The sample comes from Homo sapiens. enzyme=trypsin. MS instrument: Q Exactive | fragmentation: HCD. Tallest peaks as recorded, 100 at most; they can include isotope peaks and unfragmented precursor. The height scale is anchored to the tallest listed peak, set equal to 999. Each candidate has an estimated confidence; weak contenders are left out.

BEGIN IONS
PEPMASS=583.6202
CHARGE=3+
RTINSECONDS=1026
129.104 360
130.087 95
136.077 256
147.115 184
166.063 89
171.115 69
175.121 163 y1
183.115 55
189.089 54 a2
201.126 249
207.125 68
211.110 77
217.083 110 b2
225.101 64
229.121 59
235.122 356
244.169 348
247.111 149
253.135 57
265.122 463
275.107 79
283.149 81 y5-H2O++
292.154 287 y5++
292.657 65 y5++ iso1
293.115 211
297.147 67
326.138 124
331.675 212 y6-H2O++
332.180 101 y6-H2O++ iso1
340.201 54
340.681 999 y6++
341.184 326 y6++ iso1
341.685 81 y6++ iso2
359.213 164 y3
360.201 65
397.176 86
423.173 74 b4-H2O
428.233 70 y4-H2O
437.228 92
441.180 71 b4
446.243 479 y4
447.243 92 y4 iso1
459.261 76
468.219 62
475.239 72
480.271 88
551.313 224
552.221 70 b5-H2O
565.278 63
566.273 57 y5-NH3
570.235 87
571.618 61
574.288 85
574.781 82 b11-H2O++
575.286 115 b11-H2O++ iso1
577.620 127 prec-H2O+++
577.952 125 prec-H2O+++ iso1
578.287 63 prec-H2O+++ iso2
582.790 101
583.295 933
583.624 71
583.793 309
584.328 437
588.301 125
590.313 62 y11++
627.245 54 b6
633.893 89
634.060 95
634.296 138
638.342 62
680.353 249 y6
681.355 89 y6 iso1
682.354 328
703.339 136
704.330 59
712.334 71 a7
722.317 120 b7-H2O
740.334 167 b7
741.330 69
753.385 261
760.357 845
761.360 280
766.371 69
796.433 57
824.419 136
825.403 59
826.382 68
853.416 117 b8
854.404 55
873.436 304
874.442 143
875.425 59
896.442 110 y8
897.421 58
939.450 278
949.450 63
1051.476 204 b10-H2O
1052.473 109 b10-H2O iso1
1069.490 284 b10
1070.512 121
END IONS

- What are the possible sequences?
  ESSHEGLITDPHSPSR
Confidence in the match: very strong
Other contenders: none close

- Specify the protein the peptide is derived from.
  Endothelin-converting enzyme 1 (ECE1, P42892), residues 721 to 736.